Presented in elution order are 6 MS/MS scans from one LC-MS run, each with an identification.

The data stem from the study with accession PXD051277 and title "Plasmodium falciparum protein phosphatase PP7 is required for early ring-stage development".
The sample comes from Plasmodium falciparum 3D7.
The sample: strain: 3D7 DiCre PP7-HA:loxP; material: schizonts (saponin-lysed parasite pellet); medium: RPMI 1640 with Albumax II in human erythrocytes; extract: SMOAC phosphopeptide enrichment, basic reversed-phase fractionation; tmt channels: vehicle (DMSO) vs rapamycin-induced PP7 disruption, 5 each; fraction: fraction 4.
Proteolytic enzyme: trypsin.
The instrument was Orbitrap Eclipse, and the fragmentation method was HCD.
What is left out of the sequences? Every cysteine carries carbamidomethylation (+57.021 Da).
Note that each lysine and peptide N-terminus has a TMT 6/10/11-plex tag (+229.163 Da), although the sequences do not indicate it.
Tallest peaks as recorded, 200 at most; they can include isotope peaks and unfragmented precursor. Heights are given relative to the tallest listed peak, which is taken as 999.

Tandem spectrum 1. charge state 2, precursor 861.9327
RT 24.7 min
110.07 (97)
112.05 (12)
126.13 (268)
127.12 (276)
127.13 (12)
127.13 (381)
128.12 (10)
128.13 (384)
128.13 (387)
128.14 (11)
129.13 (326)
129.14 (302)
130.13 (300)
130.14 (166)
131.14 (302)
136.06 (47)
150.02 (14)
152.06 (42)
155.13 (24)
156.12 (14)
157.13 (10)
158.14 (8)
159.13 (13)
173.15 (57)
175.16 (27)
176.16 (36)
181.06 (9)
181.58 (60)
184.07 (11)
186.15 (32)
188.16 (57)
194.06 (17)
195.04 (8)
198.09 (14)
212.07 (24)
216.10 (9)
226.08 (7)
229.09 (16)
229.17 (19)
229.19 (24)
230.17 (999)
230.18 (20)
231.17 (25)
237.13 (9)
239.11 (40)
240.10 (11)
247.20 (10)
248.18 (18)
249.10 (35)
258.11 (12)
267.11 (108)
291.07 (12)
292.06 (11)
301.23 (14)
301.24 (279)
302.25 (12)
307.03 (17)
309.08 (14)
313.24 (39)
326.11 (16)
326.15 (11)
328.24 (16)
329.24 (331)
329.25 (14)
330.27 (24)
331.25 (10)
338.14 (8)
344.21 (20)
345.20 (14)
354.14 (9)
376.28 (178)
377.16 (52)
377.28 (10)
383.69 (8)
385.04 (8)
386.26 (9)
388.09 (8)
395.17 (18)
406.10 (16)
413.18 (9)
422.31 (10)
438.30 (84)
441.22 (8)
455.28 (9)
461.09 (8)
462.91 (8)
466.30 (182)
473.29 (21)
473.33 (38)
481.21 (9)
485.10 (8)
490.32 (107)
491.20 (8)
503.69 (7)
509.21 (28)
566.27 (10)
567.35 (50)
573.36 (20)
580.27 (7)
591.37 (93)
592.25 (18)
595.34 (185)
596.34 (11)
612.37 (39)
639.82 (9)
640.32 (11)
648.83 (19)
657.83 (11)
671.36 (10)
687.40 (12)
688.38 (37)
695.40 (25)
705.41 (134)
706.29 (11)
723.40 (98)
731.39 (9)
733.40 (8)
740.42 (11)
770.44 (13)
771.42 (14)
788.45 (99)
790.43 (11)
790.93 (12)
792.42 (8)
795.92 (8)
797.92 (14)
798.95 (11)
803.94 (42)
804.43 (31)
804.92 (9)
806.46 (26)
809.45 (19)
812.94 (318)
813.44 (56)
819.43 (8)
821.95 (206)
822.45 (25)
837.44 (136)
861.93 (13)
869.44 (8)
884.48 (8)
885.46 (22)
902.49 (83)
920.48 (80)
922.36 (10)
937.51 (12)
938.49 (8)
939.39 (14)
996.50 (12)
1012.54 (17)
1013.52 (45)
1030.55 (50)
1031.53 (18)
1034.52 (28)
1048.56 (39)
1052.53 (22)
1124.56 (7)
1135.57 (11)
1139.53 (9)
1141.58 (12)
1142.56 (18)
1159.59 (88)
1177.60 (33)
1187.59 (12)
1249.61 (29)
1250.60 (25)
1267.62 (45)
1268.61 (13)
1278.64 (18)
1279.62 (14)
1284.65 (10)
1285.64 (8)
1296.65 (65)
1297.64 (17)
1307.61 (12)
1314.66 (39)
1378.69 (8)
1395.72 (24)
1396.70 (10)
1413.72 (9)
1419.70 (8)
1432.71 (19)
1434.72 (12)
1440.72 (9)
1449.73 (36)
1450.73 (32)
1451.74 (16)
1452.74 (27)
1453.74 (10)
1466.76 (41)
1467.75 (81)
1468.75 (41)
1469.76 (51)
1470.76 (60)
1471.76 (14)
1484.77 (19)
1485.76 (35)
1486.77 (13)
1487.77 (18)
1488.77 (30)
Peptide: VHEQNT[Phospho]NTNK, high
Theoretical neutral mass: 1721.8504 Da | Share of listed intensity explained: 73% | Bond coverage: 9 of 9
Matched peaks:
immonium H 110.07
tag reporter 126.13
tag reporter 127.12
tag reporter 127.13
tag reporter 127.13
tag reporter 128.12
tag reporter 128.13
tag reporter 128.13
tag reporter 128.14
tag reporter 129.13
tag reporter 129.14
tag reporter 130.13
tag reporter 130.14
tag reporter 131.14
internal-NT-H2O 198.09
internal-NT 216.10
whole tag 230.17
whole tag M+1 231.17
internal-HE-CO 239.11
internal-EQ-H2O 240.10
internal-HE-H2O 249.10
internal-EQ 258.11
internal-HE 267.11
a1 301.24
a1 M+1 302.25
b1 329.24
y1 376.28
internal-HEQ-H2O 377.16
y1 M+1 377.28
internal-HEQ 395.17
a2 438.30
b2 466.30
y2-NH3 473.29
y2 490.32
internal-HEQN 509.21
a3 567.35
y3-H2O 573.36
y3 591.37
b3 595.34
b3 M+1 596.34
y9-H3PO4(2+) 648.83
y4-H2O 687.40
y4-NH3 688.38
a4 695.40
y4 705.41
b4 723.40
y5-H3PO4 788.45
a5 809.45
parent-H3PO4(2+) 812.94
parent-H3PO4(2+) M+1 813.44
b5-H2O 819.43
b5 837.44
parent(2+) 861.93
y6-H3PO4 902.49
b6-H3PO4 920.48
y7-H3PO4 1030.55
b7-H3PO4 1034.52
b8-H3PO4 1135.57
y8-H3PO4 1159.59
b9-H3PO4 1249.61
y9-H3PO4 1296.65

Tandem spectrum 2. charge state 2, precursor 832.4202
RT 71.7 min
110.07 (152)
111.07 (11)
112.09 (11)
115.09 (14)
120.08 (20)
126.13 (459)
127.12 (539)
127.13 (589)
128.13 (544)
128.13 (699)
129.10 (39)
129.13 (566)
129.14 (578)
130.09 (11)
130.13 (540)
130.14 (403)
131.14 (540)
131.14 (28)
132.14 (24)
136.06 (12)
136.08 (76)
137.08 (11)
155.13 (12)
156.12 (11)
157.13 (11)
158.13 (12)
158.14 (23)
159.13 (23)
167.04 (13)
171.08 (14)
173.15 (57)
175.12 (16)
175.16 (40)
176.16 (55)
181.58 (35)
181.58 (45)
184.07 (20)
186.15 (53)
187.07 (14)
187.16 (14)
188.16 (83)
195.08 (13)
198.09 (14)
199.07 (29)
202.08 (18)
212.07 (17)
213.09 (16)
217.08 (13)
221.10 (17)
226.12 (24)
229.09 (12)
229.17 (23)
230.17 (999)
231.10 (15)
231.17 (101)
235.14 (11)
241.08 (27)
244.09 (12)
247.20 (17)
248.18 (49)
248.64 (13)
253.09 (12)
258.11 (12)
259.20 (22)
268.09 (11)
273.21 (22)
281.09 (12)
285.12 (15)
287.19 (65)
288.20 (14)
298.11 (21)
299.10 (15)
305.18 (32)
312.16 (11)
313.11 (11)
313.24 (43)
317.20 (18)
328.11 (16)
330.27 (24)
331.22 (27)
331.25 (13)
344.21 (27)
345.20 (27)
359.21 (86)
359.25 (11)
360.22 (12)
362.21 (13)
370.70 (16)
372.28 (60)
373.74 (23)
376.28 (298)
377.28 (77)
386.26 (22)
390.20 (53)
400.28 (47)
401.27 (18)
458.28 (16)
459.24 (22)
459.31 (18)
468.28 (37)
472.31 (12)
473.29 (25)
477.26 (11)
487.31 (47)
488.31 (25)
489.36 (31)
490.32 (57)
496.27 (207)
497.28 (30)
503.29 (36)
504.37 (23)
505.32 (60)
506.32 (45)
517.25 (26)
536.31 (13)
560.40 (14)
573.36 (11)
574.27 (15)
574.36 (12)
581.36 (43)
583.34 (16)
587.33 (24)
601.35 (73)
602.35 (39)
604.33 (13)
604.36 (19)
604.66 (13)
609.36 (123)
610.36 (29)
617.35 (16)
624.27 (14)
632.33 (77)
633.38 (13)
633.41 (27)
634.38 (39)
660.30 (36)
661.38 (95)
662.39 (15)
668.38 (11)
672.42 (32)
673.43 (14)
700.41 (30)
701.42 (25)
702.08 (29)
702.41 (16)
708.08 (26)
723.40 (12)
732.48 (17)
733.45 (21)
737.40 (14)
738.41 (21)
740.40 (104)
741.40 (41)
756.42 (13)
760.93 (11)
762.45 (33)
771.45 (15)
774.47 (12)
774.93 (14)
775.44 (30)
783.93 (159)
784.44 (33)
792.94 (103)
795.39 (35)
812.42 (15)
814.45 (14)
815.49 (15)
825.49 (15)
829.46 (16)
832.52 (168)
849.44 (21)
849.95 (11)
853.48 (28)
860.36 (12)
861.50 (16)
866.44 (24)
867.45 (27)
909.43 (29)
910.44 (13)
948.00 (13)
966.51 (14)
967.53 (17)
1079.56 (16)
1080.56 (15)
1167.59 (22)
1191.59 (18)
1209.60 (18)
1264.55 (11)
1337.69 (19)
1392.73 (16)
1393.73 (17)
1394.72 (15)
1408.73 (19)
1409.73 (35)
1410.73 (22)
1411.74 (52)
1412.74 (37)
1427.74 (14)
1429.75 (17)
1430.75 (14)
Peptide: GISNVES[Phospho]YEK, high
Theoretical neutral mass: 1662.8272 Da | Share of listed intensity explained: 63% | Bond coverage: 9 of 9
Matched peaks:
tag reporter 126.13
tag reporter 127.12
tag reporter 127.13
tag reporter 128.13
tag reporter 128.13
tag reporter 129.13
tag reporter 129.14
tag reporter 130.13
tag reporter 130.14
tag reporter 131.14
tag reporter 131.14
tag reporter M+1 132.14
immonium Y 136.08
immonium Y M+1 137.08
whole tag 230.17
whole tag M+1 231.17
a1 259.20
b1 287.19
b1 M+1 288.20
y1-NH3 359.25
a2 372.28
y1 376.28
y1 M+1 377.28
b2 400.28
a3 459.31
b3 487.31
b3 M+1 488.31
y2 505.32
a4 573.36
b4-H2O 583.34
b4 601.35
b4 M+1 602.35
y3 668.38
a5 672.42
a5 M+1 673.43
b5 700.41
b5 M+1 701.42
y4-H3PO4 737.40
b6 829.46
y5-H3PO4 866.44
y7-H3PO4 1079.56
y7-H3PO4 M+1 1080.56

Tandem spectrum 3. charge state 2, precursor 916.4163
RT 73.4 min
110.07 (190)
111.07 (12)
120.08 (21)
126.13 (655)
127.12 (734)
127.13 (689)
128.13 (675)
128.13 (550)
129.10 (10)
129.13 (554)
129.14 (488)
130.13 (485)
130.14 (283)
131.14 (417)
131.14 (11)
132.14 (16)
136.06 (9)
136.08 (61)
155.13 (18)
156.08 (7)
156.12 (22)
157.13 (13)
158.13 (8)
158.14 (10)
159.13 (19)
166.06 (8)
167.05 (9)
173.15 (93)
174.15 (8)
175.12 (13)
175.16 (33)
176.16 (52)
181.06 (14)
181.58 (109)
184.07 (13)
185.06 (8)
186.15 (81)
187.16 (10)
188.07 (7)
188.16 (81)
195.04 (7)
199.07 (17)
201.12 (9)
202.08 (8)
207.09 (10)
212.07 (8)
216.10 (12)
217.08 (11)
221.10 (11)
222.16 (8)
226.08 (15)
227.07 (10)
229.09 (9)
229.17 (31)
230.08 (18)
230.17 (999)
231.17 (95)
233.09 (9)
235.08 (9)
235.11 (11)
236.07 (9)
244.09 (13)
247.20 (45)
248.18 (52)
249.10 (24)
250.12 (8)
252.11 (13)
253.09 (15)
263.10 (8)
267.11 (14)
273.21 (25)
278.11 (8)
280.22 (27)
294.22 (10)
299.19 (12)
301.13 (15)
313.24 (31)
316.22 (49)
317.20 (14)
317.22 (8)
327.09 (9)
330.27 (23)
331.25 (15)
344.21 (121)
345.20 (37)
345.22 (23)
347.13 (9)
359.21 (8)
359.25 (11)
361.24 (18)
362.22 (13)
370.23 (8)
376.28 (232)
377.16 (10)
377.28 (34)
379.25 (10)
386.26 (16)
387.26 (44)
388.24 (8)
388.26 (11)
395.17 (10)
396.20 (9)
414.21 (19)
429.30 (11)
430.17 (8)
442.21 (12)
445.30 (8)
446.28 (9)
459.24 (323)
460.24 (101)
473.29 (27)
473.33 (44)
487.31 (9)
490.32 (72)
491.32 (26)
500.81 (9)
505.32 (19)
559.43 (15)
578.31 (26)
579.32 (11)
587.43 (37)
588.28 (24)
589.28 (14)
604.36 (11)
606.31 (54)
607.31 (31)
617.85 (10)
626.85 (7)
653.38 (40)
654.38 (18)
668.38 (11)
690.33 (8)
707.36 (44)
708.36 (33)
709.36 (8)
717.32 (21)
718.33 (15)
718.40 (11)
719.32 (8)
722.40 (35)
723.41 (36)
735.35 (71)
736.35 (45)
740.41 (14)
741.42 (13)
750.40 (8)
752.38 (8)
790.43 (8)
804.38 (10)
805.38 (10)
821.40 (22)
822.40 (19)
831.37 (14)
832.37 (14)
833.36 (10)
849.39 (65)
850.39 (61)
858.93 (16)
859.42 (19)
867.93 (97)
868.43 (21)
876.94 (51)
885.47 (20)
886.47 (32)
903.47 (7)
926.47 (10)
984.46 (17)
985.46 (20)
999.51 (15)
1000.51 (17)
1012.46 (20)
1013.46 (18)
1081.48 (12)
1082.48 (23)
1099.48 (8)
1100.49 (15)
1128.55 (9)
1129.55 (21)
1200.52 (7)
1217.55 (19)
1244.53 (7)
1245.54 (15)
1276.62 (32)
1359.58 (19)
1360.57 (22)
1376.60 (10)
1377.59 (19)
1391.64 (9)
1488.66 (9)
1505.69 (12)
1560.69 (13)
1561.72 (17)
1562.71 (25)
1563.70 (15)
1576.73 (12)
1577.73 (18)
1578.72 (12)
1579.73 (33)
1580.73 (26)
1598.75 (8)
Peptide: NDFENYS[Phospho]YNK, high
Theoretical neutral mass: 1830.8231 Da | Share of listed intensity explained: 75% | Bond coverage: 9 of 9
Matched peaks:
immonium F 120.08
tag reporter 126.13
tag reporter 127.12
tag reporter 127.13
tag reporter 128.13
tag reporter 128.13
tag reporter 129.13
tag reporter 129.14
tag reporter 130.13
tag reporter 130.14
tag reporter 131.14
tag reporter 131.14
tag reporter M+1 132.14
immonium Y 136.08
whole tag 230.17
whole tag M+1 231.17
a1 316.22
a1 M+1 317.22
b1 344.21
b1 M+1 345.22
y1-NH3 359.25
y1 376.28
y1 M+1 377.28
b2-NH3 442.21
b2 459.24
b2 M+1 460.24
y2-NH3 473.29
y2 490.32
y2 M+1 491.32
a3 578.31
a3 M+1 579.32
b3 606.31
b3 M+1 607.31
y3 653.38
y3 M+1 654.38
a4 707.36
a4 M+1 708.36
a4 M+2 709.36
y4-H3PO4 722.40
b4 735.35
b4 M+1 736.35
a5 821.40
a5 M+1 822.40
b5-NH3 832.37
b5 849.39
b5 M+1 850.39
y5-H3PO4 885.47
a6 984.46
a6 M+1 985.46
y6-H3PO4 999.51
y6-H3PO4 M+1 1000.51
b6 1012.46
b6 M+1 1013.46
b7-H3PO4 1081.48
y7-H3PO4 1128.55
b8-H3PO4 1244.53

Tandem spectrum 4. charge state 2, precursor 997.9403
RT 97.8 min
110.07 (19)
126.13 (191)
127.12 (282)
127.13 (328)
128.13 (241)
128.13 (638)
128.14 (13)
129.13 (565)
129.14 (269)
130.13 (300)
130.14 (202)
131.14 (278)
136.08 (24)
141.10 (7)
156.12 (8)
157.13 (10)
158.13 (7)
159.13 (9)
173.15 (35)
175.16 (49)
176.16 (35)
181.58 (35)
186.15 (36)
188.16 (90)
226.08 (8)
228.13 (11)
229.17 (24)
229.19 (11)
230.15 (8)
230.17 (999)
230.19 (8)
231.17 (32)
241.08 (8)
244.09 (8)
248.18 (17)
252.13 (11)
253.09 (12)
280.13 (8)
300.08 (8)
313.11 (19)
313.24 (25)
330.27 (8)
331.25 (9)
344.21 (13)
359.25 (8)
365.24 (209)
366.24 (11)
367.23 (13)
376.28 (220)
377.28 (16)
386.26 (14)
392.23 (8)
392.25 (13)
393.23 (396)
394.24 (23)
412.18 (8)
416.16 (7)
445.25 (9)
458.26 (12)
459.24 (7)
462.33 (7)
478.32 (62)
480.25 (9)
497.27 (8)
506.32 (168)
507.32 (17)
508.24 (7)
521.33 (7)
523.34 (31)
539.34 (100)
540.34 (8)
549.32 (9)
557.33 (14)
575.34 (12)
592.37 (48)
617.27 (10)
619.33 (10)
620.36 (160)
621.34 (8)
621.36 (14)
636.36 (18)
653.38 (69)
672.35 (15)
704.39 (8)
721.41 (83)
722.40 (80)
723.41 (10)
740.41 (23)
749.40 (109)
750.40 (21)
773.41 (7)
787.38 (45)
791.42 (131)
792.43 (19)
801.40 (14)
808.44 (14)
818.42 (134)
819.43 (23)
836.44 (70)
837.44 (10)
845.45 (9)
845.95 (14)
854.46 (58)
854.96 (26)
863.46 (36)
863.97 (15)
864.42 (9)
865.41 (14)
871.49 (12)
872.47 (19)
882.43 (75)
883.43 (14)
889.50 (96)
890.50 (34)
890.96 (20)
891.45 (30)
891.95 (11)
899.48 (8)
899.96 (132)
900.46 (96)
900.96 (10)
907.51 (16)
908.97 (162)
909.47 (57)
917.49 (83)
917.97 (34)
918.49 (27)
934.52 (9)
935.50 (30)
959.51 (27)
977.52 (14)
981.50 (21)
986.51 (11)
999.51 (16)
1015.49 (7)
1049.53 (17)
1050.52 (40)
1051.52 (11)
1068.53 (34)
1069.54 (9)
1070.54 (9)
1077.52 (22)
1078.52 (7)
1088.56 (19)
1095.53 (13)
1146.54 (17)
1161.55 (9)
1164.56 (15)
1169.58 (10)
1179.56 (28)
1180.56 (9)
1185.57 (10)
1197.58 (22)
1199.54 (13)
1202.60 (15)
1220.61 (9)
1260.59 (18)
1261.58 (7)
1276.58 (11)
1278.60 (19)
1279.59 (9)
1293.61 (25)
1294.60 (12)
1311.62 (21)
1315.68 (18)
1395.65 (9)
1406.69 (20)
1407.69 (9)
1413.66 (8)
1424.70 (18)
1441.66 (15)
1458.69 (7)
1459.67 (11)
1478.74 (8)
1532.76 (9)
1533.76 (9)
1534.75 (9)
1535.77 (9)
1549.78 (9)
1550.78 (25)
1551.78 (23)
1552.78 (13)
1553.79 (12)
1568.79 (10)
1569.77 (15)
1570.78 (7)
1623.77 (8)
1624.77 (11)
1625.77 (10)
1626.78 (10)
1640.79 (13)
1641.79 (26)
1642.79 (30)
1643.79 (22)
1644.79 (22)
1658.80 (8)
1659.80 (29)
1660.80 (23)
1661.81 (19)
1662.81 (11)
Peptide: YLNES[Phospho]VCS[Phospho]NYK, high
Theoretical neutral mass: 1993.8663 Da | Share of listed intensity explained: 67% | Bond coverage: 7 of 10
Matched peaks:
tag reporter 126.13
tag reporter 127.12
tag reporter 127.13
tag reporter 128.13
tag reporter 128.13
tag reporter 128.14
tag reporter 129.13
tag reporter 129.14
tag reporter 130.13
tag reporter 130.14
tag reporter 131.14
immonium Y 136.08
whole tag 230.17
whole tag M+1 231.17
y1-NH3 359.25
a1 365.24
a1 M+1 366.24
y1 376.28
y1 M+1 377.28
b1 393.23
b1 M+1 394.24
a2 478.32
b2 506.32
b2 M+1 507.32
y2-H2O 521.33
y2 539.34
y2 M+1 540.34
a3 592.37
b3 620.36
b3 M+1 621.36
y3-NH3 636.36
y3 653.38
a4 721.41
b4 749.40
b4 M+1 750.40
b5-H3PO4 818.42
b5-H3PO4 M+1 819.43
y5-H3PO4 882.43
y5-H3PO4 M+1 883.43
b6-H3PO4 917.49
y6-H3PO4 981.50
b7-H3PO4 1077.52
b7-H3PO4 M+1 1078.52

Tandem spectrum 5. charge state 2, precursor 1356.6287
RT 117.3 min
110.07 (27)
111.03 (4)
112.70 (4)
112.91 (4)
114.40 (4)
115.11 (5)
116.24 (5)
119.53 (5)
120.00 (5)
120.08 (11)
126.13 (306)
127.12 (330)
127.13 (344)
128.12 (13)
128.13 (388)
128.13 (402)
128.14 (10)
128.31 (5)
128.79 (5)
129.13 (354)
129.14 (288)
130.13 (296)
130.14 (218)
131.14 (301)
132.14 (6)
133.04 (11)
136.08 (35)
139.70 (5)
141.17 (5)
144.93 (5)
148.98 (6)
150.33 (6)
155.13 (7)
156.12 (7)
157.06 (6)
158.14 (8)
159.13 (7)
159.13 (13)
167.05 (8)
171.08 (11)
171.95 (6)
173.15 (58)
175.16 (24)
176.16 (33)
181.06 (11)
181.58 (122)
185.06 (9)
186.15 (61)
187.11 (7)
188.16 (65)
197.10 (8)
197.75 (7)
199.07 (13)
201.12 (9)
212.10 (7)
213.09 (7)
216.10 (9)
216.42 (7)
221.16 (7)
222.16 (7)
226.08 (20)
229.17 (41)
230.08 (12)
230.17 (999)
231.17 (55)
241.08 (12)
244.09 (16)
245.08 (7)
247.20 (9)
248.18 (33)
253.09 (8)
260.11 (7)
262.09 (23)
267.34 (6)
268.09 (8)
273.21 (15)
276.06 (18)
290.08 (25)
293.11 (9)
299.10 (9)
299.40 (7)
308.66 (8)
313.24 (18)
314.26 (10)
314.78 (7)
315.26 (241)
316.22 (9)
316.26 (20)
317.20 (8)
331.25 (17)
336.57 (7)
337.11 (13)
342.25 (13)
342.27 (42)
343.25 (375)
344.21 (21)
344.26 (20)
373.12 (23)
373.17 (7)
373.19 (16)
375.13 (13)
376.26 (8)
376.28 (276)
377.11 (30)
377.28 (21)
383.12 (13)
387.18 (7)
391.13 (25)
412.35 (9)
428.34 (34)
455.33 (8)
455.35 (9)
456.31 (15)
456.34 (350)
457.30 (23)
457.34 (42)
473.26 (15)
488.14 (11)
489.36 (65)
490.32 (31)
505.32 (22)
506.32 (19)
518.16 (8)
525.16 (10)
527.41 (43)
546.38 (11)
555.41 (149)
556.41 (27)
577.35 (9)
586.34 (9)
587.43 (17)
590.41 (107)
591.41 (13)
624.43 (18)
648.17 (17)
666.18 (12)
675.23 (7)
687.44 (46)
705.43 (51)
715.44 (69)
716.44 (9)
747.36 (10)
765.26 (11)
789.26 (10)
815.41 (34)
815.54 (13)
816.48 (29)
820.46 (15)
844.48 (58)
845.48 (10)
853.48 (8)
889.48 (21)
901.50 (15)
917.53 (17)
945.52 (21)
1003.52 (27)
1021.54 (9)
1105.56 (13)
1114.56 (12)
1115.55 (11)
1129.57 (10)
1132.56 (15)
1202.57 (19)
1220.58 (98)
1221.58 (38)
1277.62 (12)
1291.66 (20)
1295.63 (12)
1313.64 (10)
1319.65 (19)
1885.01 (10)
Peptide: ILVCETCDVYENS[Phospho]DDTLK, high
Theoretical neutral mass: 2711.2477 Da | Share of listed intensity explained: 83% | Bond coverage: 14 of 17
Matched peaks:
tag reporter 126.13
tag reporter 127.12
tag reporter 127.13
tag reporter 128.12
tag reporter 128.13
tag reporter 128.13
tag reporter 128.14
tag reporter 129.13
tag reporter 129.14
tag reporter 130.13
tag reporter 130.14
tag reporter 131.14
tag reporter M+1 132.14
immonium C(cam) 133.04
immonium Y 136.08
internal-EN-CO 216.10
internal-EN-H2O 226.08
whole tag 230.17
whole tag M+1 231.17
internal-EN 244.09
internal-VC 260.11
internal-TC 262.09
internal-CD 276.06
internal-CE 290.08
internal-YE 293.11
a1 315.26
a1 M+1 316.26
b1 343.25
b1 M+1 344.26
internal-CET-H2O 373.12
internal-LVC 373.19
internal-CDV 375.13
y1 376.28
internal-TCD 377.11
y1 M+1 377.28
internal-CET 391.13
a2 428.34
b2 456.34
b2 M+1 457.34
y2 489.36
a3 527.41
b3 555.41
b3 M+1 556.41
y3 590.41
y3 M+1 591.41
a4 687.44
y4 705.43
b4 715.44
b4 M+1 716.44
a5 816.48
y5 820.46
b5 844.48
b5 M+1 845.48
y6-H3PO4 889.48
a6 917.53
b6 945.52
y7-H3PO4 1003.52
b7 1105.56
y8-H3PO4 1132.56
b8-H2O 1202.57
b8 1220.58
b8 M+1 1221.58
a9 1291.66
y9-H3PO4 1295.63
b9 1319.65

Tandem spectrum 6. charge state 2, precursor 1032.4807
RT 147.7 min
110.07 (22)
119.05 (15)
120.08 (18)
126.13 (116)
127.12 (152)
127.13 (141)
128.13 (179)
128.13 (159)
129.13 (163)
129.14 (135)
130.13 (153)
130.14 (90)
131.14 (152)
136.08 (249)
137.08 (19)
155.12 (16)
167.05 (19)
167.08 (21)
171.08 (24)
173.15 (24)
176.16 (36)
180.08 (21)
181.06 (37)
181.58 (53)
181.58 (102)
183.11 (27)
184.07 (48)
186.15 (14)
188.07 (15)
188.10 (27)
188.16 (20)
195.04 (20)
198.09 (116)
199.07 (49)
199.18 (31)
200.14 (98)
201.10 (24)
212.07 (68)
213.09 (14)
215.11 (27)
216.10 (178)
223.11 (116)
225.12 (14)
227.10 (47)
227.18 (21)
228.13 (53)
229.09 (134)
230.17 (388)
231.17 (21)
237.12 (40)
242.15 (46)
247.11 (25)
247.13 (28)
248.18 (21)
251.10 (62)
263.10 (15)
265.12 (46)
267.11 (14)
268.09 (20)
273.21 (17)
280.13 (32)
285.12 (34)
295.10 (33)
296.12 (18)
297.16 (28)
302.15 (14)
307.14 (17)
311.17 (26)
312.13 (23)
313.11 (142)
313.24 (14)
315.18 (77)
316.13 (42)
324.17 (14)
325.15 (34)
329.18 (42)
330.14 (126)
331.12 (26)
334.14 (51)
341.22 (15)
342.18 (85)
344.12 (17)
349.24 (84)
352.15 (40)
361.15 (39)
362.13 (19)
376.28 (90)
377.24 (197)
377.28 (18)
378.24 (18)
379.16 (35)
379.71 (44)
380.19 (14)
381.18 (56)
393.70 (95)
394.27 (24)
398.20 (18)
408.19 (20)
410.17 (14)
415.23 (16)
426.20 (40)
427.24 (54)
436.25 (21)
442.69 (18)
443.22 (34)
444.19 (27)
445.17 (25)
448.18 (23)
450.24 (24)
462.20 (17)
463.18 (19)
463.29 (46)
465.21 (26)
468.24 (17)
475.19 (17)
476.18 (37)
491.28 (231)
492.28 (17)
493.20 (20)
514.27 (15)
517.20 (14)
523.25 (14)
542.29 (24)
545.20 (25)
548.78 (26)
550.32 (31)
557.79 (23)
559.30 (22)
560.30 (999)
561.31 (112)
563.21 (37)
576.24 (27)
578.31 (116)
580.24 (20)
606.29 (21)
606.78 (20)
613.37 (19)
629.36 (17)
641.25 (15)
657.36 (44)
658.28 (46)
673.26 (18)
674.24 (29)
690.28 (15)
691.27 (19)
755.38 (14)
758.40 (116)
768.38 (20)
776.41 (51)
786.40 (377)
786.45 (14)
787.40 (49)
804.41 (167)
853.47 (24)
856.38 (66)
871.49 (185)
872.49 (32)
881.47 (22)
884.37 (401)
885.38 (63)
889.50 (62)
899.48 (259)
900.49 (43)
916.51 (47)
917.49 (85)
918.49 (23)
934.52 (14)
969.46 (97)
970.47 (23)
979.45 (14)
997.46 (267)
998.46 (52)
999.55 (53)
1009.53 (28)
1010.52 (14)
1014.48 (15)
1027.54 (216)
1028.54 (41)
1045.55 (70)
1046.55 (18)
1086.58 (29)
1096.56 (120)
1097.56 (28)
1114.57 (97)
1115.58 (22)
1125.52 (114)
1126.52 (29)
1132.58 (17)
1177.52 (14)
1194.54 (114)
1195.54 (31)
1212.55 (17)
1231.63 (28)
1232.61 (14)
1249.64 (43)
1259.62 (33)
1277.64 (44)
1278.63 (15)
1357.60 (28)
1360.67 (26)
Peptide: FNS[Phospho]PEIQSYTNNILD, high
Theoretical neutral mass: 2062.9452 Da | Share of listed intensity explained: 66% | Bond coverage: 8 of 14
Matched peaks:
immonium F 120.08
tag reporter 126.13
tag reporter 127.12
tag reporter 127.13
tag reporter 128.13
tag reporter 128.13
tag reporter 129.13
tag reporter 129.14
tag reporter 130.13
tag reporter 130.14
tag reporter 131.14
immonium Y 136.08
immonium Y M+1 137.08
internal-QS-CO 188.10
internal-QS-H2O 198.09
internal-IL-CO 199.18
internal-NI-CO 200.14
internal-NN-CO 201.10
internal-QS 216.10
internal-SY-CO 223.11
internal-PE 227.10
internal-IL 227.18
internal-NI 228.13
internal-NN 229.09
whole tag 230.17
whole tag M+1 231.17
internal-YT-CO 237.12
internal-IQ 242.15
internal-YT-H2O 247.11
y2 247.13
internal-SY 251.10
internal-YT 265.12
internal-IQS-H2O 311.17
internal-TNN-H2O 312.13
internal-IQS 329.18
internal-TNN 330.14
internal-SYT-H2O 334.14
internal-NIL 341.22
internal-NNI 342.18
a1 349.24
internal-SYT 352.15
internal-QSY-H2O 361.15
b1 377.24
b1 M+1 378.24
internal-QSY 379.16
internal-TNNI 443.22
a2 463.29
internal-PEIQ 468.24
b2 491.28
b2 M+1 492.28
internal-YTNN 493.20
b3-H3PO4 560.30
b3-H3PO4 M+1 561.31
b3-NH3 641.25
b4-H3PO4 657.36
b3 658.28
b5-H3PO4 786.40
b5-H3PO4 M+1 787.40
a5 856.38
b5 884.37
b5 M+1 885.38
b6-H3PO4 899.48
b6-H3PO4 M+1 900.49
a6 969.46
a6 M+1 970.47
b6-H2O 979.45
b6 997.46
b6 M+1 998.46
b7-H3PO4 1027.54
b7-H3PO4 M+1 1028.54
b8-H3PO4 1114.57
b8-H3PO4 M+1 1115.58
b7 1125.52
b7 M+1 1126.52
b8-H2O 1194.54
b8-H2O M+1 1195.54
b8 1212.55
b9-H3PO4 1277.64
b9-H3PO4 M+1 1278.63
b9-H2O 1357.60